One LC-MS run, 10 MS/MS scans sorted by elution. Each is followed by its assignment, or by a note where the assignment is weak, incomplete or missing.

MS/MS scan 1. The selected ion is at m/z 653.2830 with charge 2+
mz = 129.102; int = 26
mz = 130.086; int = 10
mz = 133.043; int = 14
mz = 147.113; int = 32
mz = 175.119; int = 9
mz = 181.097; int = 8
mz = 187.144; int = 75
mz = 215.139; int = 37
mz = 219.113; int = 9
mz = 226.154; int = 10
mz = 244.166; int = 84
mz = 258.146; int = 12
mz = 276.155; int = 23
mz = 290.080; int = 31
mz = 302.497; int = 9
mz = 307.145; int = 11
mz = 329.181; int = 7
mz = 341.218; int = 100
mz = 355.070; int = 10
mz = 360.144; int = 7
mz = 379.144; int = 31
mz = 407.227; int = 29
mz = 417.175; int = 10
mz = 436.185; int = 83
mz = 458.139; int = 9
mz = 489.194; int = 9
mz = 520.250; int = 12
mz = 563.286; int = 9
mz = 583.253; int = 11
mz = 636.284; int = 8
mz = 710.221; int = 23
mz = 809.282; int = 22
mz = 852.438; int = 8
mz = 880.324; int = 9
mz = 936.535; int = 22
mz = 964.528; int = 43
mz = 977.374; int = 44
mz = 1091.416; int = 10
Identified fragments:
147.113	y1 +K
307.145	y2 +C(+57.02)
458.139	y3 +C(+47.98)
710.221	y5 +DH
809.282	y6 +V
880.324	y7 +A
977.374	y8 +P
489.194	y8++
1091.416	y9 +N
215.139	b2 +TI
329.181	b3 +N
129.102	y1-H2O
130.086	y1-NH3
187.144	a2
520.250	internal-PAVDH
133.043	immonium C(cam)
Leading candidate: TINPAVDHC(+47.98)C(+57.02)K, fairly confident
Elemental formula: C51H84N16O20S2
Theoretical neutral mass: 1304.5489 Da
Precursor error: +1.9 ppm
Protein match: Afamin (AFM, P43652)
Organism: Homo sapiens
Order not shown by the fragments: T1-I2, D7-H8

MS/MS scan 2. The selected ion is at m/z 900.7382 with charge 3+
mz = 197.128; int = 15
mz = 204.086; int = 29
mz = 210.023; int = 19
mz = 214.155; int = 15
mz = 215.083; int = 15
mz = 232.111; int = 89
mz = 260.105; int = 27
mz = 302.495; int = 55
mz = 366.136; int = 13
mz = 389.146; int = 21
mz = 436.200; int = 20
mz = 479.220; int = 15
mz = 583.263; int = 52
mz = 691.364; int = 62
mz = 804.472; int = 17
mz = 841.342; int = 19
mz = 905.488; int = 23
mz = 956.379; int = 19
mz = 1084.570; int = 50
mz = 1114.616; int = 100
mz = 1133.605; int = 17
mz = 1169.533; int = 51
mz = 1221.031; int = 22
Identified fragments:
691.364	y6
804.472	y7 +I
905.488	y8 +T
1133.605	y10 +DL
260.105	b2 +C(+57.02)V
389.146	b3 +E
232.111	a2
Leading candidate: C(+57.02)VEADC(+57.02)GQM(+15.99)QEELDLTISAETRK via the M+1 peak, fairly confident
Elemental formula: C107H179N31O44S3
Theoretical neutral mass: 2698.1884 Da
Protein match: Complement C5 (C5, P01031)
Organism: Homo sapiens
Order not shown by the fragments: C1-V2, A4-L13, D14-L15, S18-K23

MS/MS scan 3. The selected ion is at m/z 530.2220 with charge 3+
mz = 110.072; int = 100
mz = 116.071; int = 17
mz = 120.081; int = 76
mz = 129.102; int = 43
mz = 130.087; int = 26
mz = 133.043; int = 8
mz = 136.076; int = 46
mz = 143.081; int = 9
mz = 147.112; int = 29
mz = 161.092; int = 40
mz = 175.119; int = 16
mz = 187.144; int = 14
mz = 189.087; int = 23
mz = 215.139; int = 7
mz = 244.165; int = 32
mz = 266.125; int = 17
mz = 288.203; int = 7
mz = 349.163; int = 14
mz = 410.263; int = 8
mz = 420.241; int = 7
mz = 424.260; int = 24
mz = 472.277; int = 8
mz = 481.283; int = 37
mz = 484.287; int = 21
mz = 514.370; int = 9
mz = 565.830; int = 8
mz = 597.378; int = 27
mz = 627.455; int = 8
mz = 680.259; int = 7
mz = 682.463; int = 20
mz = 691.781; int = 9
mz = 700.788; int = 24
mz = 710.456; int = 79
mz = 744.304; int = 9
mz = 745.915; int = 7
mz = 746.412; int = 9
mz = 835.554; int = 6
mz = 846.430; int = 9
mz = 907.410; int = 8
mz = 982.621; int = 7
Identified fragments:
147.112	y1 +K
700.788	y11++
744.304	y12++ +S
189.087	b2 +TS
129.102	y1-H2O
130.087	y1-NH3
691.781	y11-H2O++
161.092	a2
120.081	immonium F
133.043	immonium C(cam)
136.076	immonium Y
Leading candidate: TSTSEEVC(+57.02)SFYLK, carrying a calcium ion in place of two protons (+37.947 Da) at an undetermined site, tentative

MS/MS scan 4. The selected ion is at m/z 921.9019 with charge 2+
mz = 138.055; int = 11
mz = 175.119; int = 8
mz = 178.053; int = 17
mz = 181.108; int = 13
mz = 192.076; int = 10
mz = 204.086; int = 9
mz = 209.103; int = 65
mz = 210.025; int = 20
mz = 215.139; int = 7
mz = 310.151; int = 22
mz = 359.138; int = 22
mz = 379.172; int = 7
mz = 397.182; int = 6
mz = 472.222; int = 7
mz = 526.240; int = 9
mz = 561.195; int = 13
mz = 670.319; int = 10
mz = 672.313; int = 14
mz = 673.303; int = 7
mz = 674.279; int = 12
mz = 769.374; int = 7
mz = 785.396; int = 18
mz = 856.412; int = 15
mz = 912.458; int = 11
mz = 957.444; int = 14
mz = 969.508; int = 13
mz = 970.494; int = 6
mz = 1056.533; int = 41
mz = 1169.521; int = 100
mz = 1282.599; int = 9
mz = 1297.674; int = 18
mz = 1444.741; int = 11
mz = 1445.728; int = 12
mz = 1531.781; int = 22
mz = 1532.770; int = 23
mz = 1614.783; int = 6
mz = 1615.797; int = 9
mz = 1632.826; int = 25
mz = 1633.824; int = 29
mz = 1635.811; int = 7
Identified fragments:
175.119	y1 +R
785.396	y6
957.444	y8 +GD
1169.521	y10 +PD
1282.599	y11 +I
561.195	b5
674.279	b6 +I
359.138	internal-PNM(+15.99)
472.222	internal-PNM(+15.99)I
Leading candidate: SDPNM(+15.99)IPDGDFNSYVR, fairly confident
Elemental formula: C78H115N21O29S
Theoretical neutral mass: 1841.7890 Da
Precursor error: +0.1 ppm
Order not shown by the fragments: S1-M5, P7-D8, G9-D10, F11-V15

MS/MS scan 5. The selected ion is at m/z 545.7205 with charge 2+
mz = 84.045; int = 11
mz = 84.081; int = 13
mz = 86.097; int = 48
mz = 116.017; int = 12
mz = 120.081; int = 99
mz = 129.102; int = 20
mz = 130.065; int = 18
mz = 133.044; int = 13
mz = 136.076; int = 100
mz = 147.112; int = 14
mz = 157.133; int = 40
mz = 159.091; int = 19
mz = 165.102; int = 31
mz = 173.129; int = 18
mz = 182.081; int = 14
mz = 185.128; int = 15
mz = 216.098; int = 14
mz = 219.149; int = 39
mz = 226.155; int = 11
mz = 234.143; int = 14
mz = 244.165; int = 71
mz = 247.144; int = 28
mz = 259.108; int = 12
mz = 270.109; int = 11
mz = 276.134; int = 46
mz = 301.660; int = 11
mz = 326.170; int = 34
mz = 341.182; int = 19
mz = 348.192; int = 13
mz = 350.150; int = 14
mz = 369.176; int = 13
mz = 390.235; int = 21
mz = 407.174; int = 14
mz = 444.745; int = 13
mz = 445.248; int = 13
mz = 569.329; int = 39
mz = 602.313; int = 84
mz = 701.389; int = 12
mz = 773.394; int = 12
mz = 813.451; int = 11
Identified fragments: none made
Leading candidate: unknown

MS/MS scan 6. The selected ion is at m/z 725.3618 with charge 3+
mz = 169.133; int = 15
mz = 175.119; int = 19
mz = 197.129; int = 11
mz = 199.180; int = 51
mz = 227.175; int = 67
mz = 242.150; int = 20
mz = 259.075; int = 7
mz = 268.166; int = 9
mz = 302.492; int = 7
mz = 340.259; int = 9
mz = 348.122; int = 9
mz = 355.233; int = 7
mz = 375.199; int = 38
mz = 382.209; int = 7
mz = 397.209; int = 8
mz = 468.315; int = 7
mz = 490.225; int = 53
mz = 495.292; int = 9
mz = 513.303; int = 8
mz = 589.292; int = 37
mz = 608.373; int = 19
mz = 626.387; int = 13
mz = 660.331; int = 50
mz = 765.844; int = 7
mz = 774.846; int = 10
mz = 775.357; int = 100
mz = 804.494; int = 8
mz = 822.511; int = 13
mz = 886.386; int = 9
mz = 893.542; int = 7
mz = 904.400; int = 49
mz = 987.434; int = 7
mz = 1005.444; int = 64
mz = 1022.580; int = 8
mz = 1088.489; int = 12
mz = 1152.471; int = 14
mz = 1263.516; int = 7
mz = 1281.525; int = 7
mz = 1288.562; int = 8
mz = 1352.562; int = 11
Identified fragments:
175.119	y1 +R
375.199	y3 +AE
490.225	y4 +D
589.292	y5 +V
660.331	y6 +A
775.357	y7 +D
904.400	y8 +E
1005.444	y9 +T
1281.525	y11 +Q(+0.98)M(+15.99)
1352.562	y12 +A
774.846	y14++ +PV
227.175	b2 +IL
340.259	b3 +L
468.315	b4 +Q
626.387	b6 +GT
822.511	b8 +PV
893.542	b9 +A
1022.580	b10 +Q(+0.98)
886.386	y8-H2O
987.434	y9-H2O
1088.489	y10-CH4SO
1263.516	y11-H2O
1288.562	y12-CH4SO
765.844	y14-H2O++
608.373	b6-H2O
804.494	b8-H2O
199.180	a2
169.133	internal-PV-CO
197.129	internal-PV
242.150	internal-LQ
268.166	internal-PVA
348.122	internal-AQ(+0.98)M(+15.99)
355.233	internal-LLQ
397.209	internal-PVAQ(+0.98)
Leading candidate: ILLQGTPVAQ(+0.98)M(+15.99)TEDAVDAER, confident
Elemental formula: C91H152N24O35S
Theoretical neutral mass: 2173.0573 Da
Precursor error: +2.9 ppm
Protein match: Complement C3 (C3, P01024)
Organism: Homo sapiens
Order not shown by the fragments: G5-T6, P7-V8, A18-E19

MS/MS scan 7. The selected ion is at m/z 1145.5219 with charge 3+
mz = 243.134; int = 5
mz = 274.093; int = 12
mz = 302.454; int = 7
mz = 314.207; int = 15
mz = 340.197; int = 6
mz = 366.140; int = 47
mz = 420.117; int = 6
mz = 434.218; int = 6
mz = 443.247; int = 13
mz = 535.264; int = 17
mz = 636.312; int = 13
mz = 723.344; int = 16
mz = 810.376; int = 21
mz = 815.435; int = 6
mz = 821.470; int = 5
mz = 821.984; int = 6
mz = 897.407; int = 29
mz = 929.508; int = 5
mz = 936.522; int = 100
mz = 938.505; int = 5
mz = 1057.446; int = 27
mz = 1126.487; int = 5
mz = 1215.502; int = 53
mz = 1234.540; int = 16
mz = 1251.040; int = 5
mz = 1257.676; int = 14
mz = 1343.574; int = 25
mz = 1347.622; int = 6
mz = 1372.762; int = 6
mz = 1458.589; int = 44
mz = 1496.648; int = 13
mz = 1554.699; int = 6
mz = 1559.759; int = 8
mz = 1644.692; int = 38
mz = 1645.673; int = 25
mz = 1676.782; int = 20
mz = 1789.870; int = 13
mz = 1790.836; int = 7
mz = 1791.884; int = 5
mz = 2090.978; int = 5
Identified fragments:
434.218	y3 +C(+57.02)VR
535.264	y4 +T
636.312	y5 +T
723.344	y6 +S
810.376	y7 +S
897.407	y8 +S
1057.446	y9 +C(+57.02)
1215.502	y11 +AS
1343.574	y12 +Q
1458.589	y13 +D
314.207	b3 +SLL
443.247	b4 +Q(+0.98)
929.508	b8
1257.676	b12
1676.782	b16
1789.870	b17 +I
2090.978	b19 +WD
243.134	internal-LQ(+0.98)
340.197	internal-PNK
420.117	internal-C(+57.02)SGD
Leading candidate: SLLQ(+0.98)PNKFGGTIC(+57.02)SGDIWDQASC(+57.02)SSSTTC(+57.02)VR via the M+1 peak, fairly confident
Elemental formula: C142H225N41O52S3
Theoretical neutral mass: 3432.5384 Da
Protein match: Complement component C8 alpha chain (C8A, P07357)
Organism: Homo sapiens
Order not shown by the fragments: S1-L3, P5-F8, G9-I12, C13-D16, A21-S22, C29-R31

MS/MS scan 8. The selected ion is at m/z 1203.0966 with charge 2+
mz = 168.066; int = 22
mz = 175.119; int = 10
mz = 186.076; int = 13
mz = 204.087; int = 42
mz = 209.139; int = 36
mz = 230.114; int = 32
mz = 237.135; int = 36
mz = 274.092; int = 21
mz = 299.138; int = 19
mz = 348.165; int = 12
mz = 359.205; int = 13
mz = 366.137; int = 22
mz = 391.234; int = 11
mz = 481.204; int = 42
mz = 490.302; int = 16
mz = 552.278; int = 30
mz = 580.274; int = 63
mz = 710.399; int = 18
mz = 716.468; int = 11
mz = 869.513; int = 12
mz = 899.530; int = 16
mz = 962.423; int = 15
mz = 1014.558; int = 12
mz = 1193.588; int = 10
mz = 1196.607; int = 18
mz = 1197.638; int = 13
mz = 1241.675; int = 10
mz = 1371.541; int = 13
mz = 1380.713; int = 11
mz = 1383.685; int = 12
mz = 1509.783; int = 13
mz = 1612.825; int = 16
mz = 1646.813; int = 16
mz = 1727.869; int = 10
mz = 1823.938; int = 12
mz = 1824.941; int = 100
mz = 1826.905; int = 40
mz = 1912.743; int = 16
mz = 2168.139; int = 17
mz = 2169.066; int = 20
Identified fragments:
175.119	y1 +R
710.399	y5
1196.607	y10
1380.713	y12 +AL
1509.783	y13 +Q(+0.98)
1727.869	y15 +AF
1824.941	y16 +P
237.135	b2 +HV
481.204	b4 +ED
580.274	b5 +V
348.165	b3-H2O
209.139	a2
552.278	a5
1193.588	p-H2O++
Leading candidate: HVEDVPAFQ(+0.98)ALGSLNDLQFFR via the M+1 peak, leaning

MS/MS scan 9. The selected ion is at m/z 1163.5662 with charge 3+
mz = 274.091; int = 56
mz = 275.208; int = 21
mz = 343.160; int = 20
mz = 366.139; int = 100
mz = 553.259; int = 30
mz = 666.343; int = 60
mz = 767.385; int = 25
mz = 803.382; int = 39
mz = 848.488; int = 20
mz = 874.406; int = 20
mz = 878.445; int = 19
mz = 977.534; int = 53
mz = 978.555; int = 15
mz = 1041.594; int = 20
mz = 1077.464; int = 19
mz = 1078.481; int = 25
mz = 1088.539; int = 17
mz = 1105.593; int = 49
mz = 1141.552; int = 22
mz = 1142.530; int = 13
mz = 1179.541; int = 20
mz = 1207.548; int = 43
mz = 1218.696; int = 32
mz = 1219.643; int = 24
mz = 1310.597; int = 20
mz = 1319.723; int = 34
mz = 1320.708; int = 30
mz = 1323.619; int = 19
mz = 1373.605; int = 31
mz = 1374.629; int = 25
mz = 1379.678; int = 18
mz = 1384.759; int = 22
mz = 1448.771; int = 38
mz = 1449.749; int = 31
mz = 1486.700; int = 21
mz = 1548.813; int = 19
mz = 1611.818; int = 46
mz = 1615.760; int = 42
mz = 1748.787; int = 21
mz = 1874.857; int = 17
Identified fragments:
275.208	y2 +KK
848.488	y7
977.534	y8 +E
1105.593	y9 +Q
1218.696	y10 +L
1319.723	y11 +T
1448.771	y12 +E
1611.818	y13 +Y
874.406	b15++
1041.594	y9-CH4SO
1384.759	y12-CH4SO
553.259	b5-NH3
666.343	b6-NH3
767.385	b7-NH3
343.160	internal-LDN
Leading candidate: QVLDNLTMEKSDLEMQ(+0.98)YETLQEELM(+15.99)ALKK via the M+1 peak, tentative or Q(+0.98)VLDNLTMEKSDLEMQYETLQEELM(+15.99)ALKK via the M+1 peak, tentative
Protein match: Keratin, type I cytoskeletal 9 (KRT9, P35527)
Organism: Homo sapiens

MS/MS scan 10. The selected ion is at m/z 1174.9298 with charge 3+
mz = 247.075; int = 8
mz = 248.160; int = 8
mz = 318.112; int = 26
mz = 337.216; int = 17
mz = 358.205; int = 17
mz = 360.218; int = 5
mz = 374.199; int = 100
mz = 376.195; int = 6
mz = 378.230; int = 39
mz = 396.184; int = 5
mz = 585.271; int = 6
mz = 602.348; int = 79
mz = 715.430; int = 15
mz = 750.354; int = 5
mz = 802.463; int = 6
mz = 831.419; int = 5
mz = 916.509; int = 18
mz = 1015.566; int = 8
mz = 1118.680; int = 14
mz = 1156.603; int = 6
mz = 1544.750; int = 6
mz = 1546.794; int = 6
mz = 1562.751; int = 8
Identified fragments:
248.160	y2 +TK
602.348	y6
715.430	y7 +L
802.463	y8 +S
916.509	y9 +N
1015.566	y10 +V
1562.751	y14
247.075	b2 +DM
318.112	b3 +A
750.354	b7
585.271	b6-H2O
831.419	b8-H2O
Leading candidate: DMALTAFVLISLQEAKDIC(+57.02)EEQ(+0.98)VNSLPGSITK via the M+1 peak, tentative or DMALTAFVLISLQ(+0.98)EAKDIC(+57.02)EEQVNSLPGSITK via the M+1 peak, doubtful
Protein match: Complement C3 (C3, P01024)
Organism: Homo sapiens

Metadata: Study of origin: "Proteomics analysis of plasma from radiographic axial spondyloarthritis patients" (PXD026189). Species sampled: Homo sapiens. Proteins were digested with trypsin. Acquired on Q Exactive HF.